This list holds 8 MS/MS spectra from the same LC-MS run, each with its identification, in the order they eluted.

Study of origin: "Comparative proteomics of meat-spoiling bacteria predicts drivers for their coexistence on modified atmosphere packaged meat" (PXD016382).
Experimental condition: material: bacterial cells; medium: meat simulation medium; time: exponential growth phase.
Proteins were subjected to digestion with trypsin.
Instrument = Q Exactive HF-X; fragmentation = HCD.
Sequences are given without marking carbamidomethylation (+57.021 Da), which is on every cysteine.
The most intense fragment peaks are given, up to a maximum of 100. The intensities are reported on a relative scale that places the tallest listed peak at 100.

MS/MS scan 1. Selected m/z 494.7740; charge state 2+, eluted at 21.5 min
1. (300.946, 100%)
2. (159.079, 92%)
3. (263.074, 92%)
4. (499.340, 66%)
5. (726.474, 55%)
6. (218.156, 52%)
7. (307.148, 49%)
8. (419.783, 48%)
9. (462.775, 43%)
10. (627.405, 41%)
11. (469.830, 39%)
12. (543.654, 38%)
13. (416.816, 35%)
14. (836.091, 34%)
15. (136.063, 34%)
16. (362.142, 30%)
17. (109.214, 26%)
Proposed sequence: DM[Oxidation]VQPVKR (probable, 90%)
Fragment matches: 263.074: b2, 362.142: b3, 462.775: precursor-CH4SO++, 499.340: y4, 627.405: y5, 726.474: y6

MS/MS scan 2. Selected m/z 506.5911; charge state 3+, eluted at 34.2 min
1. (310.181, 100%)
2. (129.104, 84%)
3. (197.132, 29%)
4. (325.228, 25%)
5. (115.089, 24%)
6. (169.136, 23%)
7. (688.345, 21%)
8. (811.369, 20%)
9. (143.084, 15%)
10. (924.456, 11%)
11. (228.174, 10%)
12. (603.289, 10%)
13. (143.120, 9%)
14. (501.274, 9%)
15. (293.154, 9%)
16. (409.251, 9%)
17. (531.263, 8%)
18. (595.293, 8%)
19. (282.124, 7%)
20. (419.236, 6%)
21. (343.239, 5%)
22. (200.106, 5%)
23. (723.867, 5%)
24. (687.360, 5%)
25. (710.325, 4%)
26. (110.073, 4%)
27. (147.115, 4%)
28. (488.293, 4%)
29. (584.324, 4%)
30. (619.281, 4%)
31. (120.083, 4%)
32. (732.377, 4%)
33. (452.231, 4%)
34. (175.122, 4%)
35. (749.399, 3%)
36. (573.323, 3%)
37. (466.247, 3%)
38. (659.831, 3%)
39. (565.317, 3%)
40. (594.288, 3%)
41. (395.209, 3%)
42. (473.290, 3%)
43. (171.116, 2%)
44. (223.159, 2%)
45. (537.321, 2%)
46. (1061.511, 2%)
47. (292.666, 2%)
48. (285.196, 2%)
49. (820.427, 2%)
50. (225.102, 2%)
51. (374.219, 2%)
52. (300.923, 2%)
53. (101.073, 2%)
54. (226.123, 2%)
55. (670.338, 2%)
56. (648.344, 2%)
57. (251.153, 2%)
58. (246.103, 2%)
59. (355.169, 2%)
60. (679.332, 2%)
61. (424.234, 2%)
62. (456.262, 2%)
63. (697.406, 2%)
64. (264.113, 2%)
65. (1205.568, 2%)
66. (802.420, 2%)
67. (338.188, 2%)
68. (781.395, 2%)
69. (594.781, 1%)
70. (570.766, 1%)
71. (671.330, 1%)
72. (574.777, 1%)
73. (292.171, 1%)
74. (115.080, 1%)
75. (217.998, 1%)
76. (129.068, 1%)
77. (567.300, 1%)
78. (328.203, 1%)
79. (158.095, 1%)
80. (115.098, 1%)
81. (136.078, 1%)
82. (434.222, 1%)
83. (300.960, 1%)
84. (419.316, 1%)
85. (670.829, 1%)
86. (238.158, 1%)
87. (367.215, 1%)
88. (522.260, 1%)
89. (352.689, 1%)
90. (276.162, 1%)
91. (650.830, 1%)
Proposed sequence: AAGIGSHITDEQYR (secure, 99%)
Fragment matches: 101.073: imm Q, 110.073: imm H, 115.089: a2, 136.078: imm Y, 143.084: b2, 158.095: y1-NH3, 175.122: y1, 200.106: b3, 264.113: internal GSH-H2O, 282.124: internal GSH, 338.188: y2, 395.209: internal IGSH, 466.247: y3, 522.260: y8-H2O++, 531.263: y8++, 574.777: y9++, 594.288: y10-H2O++, 594.781: y10-NH3++, 595.293: y4, 603.289: y10++, 650.830: y11-H2O++, 659.831: y11++, 679.332: y12-H2O++, 688.345: y12++, 710.325: y5, 723.867: y13++, 811.369: y6, 924.456: y7, 1061.511: y8, 1205.568: y10
Looks chimeric with: KAQQQLATFPQEK, 3+, precursor 506.28. Ions: 147.115: y1, 328.203: b3, 456.262: b4, 501.274: y4, 584.324: b5, 648.344: y5, 697.406: b6, 820.427: y7

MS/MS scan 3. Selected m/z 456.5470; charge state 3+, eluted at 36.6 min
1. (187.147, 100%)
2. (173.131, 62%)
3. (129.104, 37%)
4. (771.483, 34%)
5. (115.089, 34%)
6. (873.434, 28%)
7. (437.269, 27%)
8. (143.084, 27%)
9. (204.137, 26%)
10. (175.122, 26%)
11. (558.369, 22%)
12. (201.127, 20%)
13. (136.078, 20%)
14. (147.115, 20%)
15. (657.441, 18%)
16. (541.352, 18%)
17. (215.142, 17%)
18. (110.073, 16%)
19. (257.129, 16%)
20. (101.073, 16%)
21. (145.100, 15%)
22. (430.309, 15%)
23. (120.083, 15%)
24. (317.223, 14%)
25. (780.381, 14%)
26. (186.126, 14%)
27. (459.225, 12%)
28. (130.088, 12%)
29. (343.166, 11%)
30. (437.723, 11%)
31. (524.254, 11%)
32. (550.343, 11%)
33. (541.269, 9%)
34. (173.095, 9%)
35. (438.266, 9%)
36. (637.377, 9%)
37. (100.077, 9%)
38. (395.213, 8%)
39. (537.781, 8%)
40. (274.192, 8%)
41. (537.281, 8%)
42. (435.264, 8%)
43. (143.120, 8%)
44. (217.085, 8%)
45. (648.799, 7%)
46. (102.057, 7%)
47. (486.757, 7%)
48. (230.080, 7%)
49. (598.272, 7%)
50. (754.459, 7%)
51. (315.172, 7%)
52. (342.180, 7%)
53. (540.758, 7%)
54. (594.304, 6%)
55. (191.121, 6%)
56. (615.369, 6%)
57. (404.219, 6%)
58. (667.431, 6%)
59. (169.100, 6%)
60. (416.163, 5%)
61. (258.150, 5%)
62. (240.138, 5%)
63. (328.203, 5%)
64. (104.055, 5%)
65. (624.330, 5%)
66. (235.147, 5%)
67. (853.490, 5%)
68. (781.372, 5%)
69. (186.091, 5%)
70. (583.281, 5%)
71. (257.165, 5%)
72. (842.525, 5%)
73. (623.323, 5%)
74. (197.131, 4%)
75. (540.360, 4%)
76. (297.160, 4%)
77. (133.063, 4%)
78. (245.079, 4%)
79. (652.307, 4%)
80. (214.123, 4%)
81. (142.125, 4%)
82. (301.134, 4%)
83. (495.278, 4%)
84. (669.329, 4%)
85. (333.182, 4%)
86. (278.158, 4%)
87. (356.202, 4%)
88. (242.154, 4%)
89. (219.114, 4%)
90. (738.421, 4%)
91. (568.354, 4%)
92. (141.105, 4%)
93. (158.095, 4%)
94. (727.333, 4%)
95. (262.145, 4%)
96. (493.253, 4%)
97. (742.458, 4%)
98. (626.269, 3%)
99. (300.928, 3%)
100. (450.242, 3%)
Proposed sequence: ATDYHWTTNMK (probable, 90%)
Fragment matches: 104.055: imm M, 110.073: imm H, 129.104: y1-H2O, 130.088: y1-NH3, 136.078: imm Y, 145.100: a2, 147.115: y1, 173.095: b2, 278.158: y2, 459.225: y7++, 493.253: y4, 540.758: y8++, 594.304: y5, 598.272: y9++, 648.799: y10++, 780.381: y6
Looks chimeric with: AANVQLIGK, 2+, precursor 457.28. Ions: 143.084: b2, 204.137: y2, 257.129: b3, 317.223: y3, 356.202: b4, 430.309: y4, 558.369: y5, 657.441: y6, 771.483: y7, 842.525: y8

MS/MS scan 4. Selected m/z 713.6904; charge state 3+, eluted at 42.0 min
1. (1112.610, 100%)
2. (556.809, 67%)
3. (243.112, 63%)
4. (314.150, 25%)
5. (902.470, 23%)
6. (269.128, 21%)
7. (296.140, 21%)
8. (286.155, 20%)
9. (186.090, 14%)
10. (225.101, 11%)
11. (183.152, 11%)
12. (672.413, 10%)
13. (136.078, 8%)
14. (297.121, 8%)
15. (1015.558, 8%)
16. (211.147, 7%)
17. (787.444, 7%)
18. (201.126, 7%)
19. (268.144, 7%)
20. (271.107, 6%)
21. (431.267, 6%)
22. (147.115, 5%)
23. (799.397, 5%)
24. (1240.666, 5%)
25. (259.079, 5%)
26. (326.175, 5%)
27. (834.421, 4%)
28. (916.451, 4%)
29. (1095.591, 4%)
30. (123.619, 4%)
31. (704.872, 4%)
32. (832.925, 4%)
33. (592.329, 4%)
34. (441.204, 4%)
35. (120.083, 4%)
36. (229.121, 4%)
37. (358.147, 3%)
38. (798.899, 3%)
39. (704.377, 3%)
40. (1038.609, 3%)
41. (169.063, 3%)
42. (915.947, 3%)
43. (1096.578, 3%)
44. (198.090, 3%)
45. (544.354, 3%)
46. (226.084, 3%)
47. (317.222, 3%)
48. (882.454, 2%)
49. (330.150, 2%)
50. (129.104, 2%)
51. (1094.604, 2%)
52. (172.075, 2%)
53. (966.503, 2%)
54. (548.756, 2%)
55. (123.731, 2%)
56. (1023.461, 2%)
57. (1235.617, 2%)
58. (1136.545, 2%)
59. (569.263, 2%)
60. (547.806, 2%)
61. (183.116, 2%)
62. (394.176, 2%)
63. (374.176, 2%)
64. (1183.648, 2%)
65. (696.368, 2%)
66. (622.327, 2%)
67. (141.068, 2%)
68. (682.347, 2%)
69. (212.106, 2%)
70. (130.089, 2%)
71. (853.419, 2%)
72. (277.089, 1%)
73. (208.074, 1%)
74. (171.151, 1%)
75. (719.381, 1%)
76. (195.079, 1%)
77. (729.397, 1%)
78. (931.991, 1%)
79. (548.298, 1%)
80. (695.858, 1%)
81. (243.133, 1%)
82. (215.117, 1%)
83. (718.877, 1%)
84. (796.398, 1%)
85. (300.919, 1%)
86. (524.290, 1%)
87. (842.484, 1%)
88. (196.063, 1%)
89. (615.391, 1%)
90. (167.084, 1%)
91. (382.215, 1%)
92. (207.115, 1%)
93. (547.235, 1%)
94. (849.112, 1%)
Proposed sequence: EM[Oxidation]VVTNTIVLTEDKQCDK (probable, 90%)
Fragment matches: 129.104: y1-H2O, 130.089: y1-NH3, 147.115: y1, 259.079: b2-H2O, 277.089: b2, 358.147: b3-H2O, 832.925: y14++, 882.454: y15++, 931.991: y16++, 1023.461: y8, 1136.545: y9, 1235.617: y10
Looks chimeric with: ANGAPIDDGAINGIK, 2+, precursor 713.38. Ions: 186.090: b2, 243.112: b3, 314.150: b4, 317.222: y3, 431.267: y4, 524.290: b6, 544.354: y5, 615.391: y6, 672.413: y7, 787.444: y8, 902.470: y9, 1015.558: y10, 1112.610: y11, 1183.648: y12, 1240.666: y13

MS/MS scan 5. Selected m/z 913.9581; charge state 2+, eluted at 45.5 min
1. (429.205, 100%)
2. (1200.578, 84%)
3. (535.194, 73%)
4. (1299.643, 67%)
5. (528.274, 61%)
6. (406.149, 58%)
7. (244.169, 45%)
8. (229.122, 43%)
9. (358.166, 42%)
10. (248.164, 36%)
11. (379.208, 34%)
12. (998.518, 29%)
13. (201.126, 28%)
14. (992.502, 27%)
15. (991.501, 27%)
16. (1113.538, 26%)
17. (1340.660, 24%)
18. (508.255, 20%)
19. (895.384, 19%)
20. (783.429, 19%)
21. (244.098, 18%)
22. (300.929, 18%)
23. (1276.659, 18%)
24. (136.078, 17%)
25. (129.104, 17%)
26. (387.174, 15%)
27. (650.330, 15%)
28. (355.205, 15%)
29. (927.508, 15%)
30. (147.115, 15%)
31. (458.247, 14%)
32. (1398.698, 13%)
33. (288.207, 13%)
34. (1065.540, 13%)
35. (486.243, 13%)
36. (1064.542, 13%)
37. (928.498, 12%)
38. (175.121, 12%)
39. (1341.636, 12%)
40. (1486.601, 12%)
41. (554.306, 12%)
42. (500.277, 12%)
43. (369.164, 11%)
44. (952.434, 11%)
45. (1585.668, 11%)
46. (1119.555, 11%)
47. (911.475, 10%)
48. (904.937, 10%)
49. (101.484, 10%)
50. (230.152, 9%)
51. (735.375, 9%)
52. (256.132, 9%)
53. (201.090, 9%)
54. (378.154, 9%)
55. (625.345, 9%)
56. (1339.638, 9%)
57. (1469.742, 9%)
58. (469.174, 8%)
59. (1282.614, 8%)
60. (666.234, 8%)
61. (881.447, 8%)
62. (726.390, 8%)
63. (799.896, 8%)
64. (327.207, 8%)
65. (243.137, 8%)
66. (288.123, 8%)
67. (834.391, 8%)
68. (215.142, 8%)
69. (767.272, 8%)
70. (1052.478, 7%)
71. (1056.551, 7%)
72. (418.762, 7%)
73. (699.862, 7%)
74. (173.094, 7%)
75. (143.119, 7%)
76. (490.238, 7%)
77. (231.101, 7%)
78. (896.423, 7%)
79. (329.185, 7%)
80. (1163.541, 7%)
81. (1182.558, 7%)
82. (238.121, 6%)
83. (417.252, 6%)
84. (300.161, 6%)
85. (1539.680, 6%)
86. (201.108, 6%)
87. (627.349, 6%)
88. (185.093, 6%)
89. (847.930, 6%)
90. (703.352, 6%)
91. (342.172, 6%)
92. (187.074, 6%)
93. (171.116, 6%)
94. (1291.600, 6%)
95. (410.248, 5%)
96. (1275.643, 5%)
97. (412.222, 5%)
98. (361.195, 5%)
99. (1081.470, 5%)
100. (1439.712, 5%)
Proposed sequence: DLEAVVSDSQGTAHELR (secure, 99%)
Fragment matches: 143.119: internal AV-CO, 171.116: internal AV, 173.094: internal TA, 175.121: y1, 201.090: internal EA, 201.126: a2, 215.142: internal LE-CO, 229.122: b2, 243.137: internal LE, 288.207: y2, 300.161: internal EAV, 358.166: b3, 417.252: y3, 429.205: b4, 500.277: a5, 528.274: b5, 554.306: y4, 625.345: y5, 627.349: b6, 650.330: y12++, 699.862: y13++, 726.390: y6, 735.375: y14++, 783.429: y7, 799.896: y15++, 847.930: y16-NH3++, 904.937: precursor-H2O++, 911.475: y8, 998.518: y9, 1113.538: y10, 1182.558: y11-H2O, 1200.578: y11, 1282.614: y12-NH3, 1299.643: y12, 1398.698: y13, 1469.742: y14, 1539.680: b15

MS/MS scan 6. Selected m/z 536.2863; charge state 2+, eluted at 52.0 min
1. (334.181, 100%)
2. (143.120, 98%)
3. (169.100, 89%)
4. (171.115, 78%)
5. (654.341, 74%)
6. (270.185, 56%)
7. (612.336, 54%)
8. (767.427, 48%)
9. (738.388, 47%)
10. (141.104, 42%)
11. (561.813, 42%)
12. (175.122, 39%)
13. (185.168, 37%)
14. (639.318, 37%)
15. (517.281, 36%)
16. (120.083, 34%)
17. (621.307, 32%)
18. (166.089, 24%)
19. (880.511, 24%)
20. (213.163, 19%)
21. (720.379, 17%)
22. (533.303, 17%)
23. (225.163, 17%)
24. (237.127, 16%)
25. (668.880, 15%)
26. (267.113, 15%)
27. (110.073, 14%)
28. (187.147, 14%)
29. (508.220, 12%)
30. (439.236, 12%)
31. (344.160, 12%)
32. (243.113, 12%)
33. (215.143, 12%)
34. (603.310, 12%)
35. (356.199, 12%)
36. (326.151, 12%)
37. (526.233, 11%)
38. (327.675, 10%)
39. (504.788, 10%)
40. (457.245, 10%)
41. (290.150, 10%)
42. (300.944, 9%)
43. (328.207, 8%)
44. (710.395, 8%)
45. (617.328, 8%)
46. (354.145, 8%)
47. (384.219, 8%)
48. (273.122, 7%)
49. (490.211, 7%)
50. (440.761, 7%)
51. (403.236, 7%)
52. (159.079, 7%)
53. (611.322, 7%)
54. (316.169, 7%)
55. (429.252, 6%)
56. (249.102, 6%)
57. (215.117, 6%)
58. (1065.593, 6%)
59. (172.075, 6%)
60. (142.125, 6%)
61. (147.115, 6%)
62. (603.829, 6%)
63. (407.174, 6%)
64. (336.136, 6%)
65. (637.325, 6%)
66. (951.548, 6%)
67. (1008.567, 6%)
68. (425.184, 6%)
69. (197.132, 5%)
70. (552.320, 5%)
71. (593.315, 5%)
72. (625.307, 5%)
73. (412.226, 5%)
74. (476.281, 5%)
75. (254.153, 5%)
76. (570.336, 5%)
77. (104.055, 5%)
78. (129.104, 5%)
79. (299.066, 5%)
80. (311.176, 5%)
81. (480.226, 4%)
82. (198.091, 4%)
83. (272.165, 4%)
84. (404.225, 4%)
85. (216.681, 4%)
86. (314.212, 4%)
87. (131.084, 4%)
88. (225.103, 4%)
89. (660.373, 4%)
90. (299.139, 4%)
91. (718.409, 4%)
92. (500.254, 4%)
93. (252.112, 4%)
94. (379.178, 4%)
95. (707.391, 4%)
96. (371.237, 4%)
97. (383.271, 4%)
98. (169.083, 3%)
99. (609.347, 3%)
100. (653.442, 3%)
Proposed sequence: EHSATLVPAF (secure, 99%)
Fragment matches: 110.073: imm H, 120.083: imm F, 166.089: y1, 237.127: y2, 249.102: b2-H2O, 267.113: b2, 314.212: internal TLV, 316.169: y3-H2O, 326.151: a3, 334.181: y3, 336.136: b3-H2O, 354.145: b3, 407.174: b4-H2O, 425.184: b4, 508.220: b5-H2O, 526.233: b5, 611.322: a6, 621.307: b6-H2O, 639.318: b6, 710.395: a7, 720.379: b7-H2O, 738.388: b7
Looks chimeric with: GIVLTGGGALLHNIDR, 3+, precursor 535.98. Ions: 171.115: b2, 175.122: y1, 270.185: b3, 290.150: y2, 383.271: b4, 403.236: y3, 517.281: y4, 654.341: y5, 767.427: y6, 880.511: y7, 951.548: y8, 1008.567: y9, 1065.593: y10

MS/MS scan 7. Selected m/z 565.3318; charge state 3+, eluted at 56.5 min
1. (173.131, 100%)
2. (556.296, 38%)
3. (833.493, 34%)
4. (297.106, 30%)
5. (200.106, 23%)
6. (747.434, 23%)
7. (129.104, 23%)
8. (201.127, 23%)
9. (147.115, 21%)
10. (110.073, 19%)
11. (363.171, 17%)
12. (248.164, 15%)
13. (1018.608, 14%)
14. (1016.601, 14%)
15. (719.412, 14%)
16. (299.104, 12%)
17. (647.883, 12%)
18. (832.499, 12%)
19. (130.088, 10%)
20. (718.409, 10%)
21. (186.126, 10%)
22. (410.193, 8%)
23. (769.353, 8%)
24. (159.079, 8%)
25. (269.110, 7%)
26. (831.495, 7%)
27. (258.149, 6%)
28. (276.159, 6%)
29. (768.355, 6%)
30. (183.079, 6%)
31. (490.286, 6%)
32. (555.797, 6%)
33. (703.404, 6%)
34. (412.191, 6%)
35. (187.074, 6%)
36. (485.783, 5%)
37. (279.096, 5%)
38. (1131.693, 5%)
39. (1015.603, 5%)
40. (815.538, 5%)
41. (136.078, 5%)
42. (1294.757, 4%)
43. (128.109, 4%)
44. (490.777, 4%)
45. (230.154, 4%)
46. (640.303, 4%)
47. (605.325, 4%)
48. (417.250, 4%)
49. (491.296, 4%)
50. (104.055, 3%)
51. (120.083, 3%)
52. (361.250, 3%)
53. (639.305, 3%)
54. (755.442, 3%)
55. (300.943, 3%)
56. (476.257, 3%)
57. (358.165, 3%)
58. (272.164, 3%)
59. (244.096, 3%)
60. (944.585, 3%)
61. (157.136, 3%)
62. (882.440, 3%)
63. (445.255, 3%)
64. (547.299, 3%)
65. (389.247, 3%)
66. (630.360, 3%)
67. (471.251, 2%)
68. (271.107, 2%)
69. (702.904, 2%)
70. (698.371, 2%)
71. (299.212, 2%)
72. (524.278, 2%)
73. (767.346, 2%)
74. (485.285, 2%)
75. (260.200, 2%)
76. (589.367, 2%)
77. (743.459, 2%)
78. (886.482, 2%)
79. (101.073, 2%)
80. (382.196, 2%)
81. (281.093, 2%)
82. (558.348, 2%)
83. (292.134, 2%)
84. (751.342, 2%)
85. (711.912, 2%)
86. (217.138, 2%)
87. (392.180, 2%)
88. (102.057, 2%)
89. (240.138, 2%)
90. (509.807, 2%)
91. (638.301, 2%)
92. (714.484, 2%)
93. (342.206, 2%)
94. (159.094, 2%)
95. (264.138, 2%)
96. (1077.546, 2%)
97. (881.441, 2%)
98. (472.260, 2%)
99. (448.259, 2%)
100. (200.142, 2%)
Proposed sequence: SIAQYIGKPFSLIEK (secure, 99%)
Fragment matches: 101.073: imm Q, 102.057: imm E, 120.083: imm F, 129.104: y1-H2O, 130.088: y1-NH3, 136.078: imm Y, 147.115: y1, 173.131: a2, 186.126: internal GK, 200.106: internal AQ, 201.127: b2, 258.149: y2-H2O, 264.138: internal QY-CO, 272.164: b3, 276.159: y2, 292.134: internal QY, 299.212: internal IGK, 363.171: internal AQY, 389.247: y3, 417.250: y7++, 476.257: internal IAQY, 509.807: y9++, 589.367: y5, 647.883: y11++, 702.904: y12-H2O++, 703.404: y12-NH3++, 711.912: y12++, 719.412: y6-NH3, 747.434: y13++, 833.493: y7, 1018.608: y9, 1131.693: y10, 1294.757: y11

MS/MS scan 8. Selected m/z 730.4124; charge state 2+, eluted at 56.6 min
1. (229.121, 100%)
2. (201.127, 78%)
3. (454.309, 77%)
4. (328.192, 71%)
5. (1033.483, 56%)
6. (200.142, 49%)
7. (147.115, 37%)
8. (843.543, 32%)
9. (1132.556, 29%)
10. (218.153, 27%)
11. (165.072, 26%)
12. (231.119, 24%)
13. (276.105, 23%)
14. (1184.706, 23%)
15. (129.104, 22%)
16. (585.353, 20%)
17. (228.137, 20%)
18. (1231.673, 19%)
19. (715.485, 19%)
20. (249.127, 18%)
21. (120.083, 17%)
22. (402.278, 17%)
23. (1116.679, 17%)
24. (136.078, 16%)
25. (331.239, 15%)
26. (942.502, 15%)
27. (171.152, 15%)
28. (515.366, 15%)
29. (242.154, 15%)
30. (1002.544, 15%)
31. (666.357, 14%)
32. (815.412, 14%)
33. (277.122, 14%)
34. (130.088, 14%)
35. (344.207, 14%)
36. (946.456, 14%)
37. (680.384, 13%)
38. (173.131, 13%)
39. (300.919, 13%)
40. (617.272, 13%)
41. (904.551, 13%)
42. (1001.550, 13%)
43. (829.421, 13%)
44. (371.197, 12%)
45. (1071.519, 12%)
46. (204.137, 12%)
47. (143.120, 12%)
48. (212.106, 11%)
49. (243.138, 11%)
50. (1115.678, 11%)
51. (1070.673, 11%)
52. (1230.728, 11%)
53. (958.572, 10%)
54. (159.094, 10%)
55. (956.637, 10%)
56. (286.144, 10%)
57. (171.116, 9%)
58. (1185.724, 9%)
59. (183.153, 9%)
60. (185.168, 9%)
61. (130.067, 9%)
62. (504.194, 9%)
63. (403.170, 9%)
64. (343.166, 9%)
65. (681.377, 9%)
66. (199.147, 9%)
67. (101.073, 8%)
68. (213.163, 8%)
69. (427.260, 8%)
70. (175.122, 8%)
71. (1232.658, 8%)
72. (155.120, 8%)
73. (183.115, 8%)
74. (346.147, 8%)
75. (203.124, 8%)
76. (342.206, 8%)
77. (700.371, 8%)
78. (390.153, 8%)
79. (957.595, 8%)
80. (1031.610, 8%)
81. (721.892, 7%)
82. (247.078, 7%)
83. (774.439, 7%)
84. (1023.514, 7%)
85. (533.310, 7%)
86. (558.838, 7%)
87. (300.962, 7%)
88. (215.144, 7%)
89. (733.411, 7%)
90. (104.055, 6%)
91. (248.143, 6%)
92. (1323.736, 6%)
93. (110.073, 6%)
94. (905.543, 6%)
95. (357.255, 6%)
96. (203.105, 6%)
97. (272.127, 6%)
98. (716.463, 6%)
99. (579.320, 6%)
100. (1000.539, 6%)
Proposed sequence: M[Oxidation]QNNIQSILALAK (secure, 99%)
Fragment matches: 101.073: imm Q, 104.055: imm M, 129.104: y1-H2O, 130.088: y1-NH3, 147.115: y1, 200.142: y2-H2O, 201.127: y2-NH3, 212.106: b2-CH4SO, 218.153: y2, 276.105: b2, 331.239: y3, 390.153: b3, 402.278: y4, 504.194: b4, 515.366: y5, 715.485: y7, 721.892: precursor-NH3++, 843.543: y8, 956.637: y9, 1070.673: y10
Looks chimeric with: EFIELYSGEFVK, 2+, precursor 730.88. Ions: 277.122: b2, 579.320: y5, 666.357: y6, 829.421: y7, 942.502: y8